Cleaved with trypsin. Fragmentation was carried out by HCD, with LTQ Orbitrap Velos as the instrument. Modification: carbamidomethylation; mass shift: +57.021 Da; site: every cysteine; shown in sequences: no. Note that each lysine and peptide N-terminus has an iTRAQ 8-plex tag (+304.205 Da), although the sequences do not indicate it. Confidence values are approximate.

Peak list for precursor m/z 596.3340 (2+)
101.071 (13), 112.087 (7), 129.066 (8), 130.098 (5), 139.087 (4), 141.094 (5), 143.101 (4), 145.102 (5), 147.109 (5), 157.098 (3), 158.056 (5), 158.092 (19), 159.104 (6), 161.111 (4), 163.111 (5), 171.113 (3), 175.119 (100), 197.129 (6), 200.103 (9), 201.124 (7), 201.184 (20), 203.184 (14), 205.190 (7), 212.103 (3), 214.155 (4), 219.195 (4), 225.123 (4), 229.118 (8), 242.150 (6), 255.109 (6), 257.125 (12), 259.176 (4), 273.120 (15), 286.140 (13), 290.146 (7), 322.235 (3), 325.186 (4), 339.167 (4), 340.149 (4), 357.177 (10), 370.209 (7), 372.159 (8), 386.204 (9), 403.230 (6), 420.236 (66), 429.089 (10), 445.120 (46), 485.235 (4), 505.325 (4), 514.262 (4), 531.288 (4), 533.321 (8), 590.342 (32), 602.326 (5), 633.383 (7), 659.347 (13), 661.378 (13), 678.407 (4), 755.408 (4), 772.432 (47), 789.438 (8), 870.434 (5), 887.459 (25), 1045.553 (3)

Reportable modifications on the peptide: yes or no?
No reportable modification.

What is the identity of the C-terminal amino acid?
Arginine, written R.

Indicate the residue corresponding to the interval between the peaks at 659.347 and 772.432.
The interval measures 113.085 and matches leucine or isoleucine (L/I), residue mass 113.084.

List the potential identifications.
DLGAQLDR, 0.99

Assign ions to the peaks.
{"y1": 175.119, "b1": 420.236, "y7": 772.432, "b3": 590.342, "y1-NH3": 158.092, "y2-NH3": 273.120, "y6": 659.347, "b4": 661.378, "imm(Q)": 101.071, "int GAQ": 257.125, "int QLD": 357.177, "int AQ": 200.103, "y3-NH3": 386.204, "b5": 789.438, "int LD": 229.118, "b2": 533.321, "int GA": 129.066, "int LGAQ": 370.209, "imm(R-NH3)": 112.087, "a4": 633.383, "y2": 290.146, "int LD-CO": 201.124, "int QL": 242.150, "y3": 403.230, "y5": 602.326, "y4-NH3": 514.262, "int QL-CO": 214.155, "a2": 505.325, "y7-NH3": 755.408, "y4": 531.288, "int LG": 171.113}

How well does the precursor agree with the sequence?
Error in ppm: -2.3 (calculated m/z 596.3354).

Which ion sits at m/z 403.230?
The peak at m/z 403.230 comes from y3, that is, the last 3 residues (LDR), charge 1+.

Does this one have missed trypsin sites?
None present.

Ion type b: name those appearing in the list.
b1, b2, b3, b4 and b5.